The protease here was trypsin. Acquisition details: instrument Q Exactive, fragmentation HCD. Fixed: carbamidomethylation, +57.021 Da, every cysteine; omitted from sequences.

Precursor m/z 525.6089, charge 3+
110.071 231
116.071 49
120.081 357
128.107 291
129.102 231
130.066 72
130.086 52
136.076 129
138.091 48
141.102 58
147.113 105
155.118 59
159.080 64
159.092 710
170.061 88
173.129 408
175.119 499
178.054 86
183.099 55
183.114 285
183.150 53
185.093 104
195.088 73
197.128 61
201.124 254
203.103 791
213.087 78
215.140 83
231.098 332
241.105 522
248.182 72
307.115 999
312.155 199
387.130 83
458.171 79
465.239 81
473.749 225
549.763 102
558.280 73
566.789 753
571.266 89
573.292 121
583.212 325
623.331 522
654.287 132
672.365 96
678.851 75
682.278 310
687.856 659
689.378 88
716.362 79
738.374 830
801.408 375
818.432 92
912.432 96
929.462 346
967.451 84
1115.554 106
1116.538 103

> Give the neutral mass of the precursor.
Taking the proton mass 1.00728 off the m/z and then multiplying by 3 gives 1573.805 Da.

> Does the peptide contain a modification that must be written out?
No, nothing to report.

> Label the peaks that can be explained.
159.092 (imm. W) | 173.129 (a2) | 175.119 (y1) | 183.114 (b2-H2O) | 201.124 (b2) | 203.103 (internal TE-CO) | 213.087 (internal TE-H2O) | 231.098 (internal TE) | 312.155 (b3-H2O) | 465.239 (y7-NH3++) | 473.749 (y7++) | 558.280 (y8-NH3++) | 566.789 (y8++) | 573.292 (y4-NH3) | 623.331 (y9++) | 672.365 (y5-NH3) | 678.851 (y10-H2O++) | 687.856 (y10++) | 738.374 (y11++) | 801.408 (y6-NH3) | 818.432 (y6) | 929.462 (y7-NH3) | 1115.554 (y8-NH3) | 1116.538 (b9)

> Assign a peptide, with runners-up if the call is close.
VTEIWQEVMQRR
Match confidence: very high, 99%
Other contenders: none close

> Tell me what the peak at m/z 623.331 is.
Peak m/z 623.331 -> y9++: the last 9 residues (IWQEVMQRR), charge 2+.

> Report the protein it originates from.
Extracellular superoxide dismutase [Cu-Zn] (SOD3, P08294), residues 42 to 53.